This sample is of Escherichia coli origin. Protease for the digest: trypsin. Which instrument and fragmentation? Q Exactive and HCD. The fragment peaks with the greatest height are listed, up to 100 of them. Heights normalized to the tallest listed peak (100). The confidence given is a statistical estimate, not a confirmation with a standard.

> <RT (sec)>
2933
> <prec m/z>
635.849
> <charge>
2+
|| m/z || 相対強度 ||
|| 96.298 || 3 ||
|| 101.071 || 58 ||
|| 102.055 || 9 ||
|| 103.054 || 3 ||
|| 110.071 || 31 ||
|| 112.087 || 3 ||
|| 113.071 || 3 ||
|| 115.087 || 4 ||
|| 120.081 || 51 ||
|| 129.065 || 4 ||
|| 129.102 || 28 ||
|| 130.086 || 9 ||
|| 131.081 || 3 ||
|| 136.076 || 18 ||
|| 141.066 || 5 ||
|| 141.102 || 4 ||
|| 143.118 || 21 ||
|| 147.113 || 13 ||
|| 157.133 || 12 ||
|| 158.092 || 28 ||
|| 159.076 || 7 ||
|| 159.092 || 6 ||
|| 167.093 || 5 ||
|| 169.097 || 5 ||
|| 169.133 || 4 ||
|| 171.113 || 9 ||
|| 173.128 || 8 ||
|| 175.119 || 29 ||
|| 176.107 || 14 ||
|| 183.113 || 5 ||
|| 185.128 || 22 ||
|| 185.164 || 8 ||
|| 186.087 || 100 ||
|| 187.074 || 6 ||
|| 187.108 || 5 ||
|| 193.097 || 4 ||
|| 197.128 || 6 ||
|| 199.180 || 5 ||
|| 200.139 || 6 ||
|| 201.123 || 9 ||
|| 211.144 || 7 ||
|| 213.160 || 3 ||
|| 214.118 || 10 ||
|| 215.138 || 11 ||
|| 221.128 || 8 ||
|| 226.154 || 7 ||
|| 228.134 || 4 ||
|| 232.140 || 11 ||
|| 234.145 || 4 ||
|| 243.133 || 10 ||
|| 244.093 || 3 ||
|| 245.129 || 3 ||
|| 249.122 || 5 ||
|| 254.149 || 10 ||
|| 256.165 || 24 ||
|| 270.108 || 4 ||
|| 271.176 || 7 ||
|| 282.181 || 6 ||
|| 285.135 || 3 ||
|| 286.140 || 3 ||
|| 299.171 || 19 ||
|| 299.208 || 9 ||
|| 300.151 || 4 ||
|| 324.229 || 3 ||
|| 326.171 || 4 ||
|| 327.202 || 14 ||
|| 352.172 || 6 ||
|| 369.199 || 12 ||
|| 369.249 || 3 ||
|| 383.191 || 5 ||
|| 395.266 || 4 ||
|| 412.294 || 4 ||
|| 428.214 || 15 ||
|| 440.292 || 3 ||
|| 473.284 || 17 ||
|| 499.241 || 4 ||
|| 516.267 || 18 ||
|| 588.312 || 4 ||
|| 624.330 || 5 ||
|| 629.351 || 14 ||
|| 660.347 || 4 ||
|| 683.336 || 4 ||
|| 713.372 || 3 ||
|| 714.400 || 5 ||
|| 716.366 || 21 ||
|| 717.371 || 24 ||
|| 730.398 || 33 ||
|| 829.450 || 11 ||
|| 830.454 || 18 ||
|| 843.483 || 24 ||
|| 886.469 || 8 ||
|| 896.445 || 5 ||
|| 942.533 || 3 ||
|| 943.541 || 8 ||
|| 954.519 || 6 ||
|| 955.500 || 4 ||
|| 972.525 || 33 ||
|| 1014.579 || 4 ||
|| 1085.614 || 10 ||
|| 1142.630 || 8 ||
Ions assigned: 186.087 b2 | 101.071 a1 | 120.081 F immonium | 730.398 y6 | 972.525 y8 | 110.071 H immonium | 175.119 y1 | 158.092 a2 | 843.483 y7 | 143.118 internal GI-28 | 299.171 b3 | 516.267 y4 | 428.214 b4 | 629.351 y5 | 369.199 y3 | 215.138 internal LT | 232.140 y2 | 243.133 internal IE | 1085.614 y9 | 171.113 internal GI | 102.055 E immonium | 1142.630 y10 | 271.176 a3 | 352.172 y3-17 | 197.128 internal LT-18 | 954.519 y8-18 | 624.330 b6-18 | 499.241 y4-17 | 955.500 y8-17 | 129.065 b1 | 285.135 internal FH | 713.372 y6-17 | 112.087 R-17 immonium
Candidate peptides:
#1 [+57.0215]-AGIELTLFHGR (prob. 0.90)
PTMs: carbamidomethylation on the N-terminus
Elemental formula: C57H91N17O16
Cleavages seen: 10 of 10
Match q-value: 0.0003
From protein: Phosphoenolpyruvate carboxylase (ppc, Q8X743)
Protein positions: 571-581
Protein's organism: Escherichia coli
Stretches of unproven order: none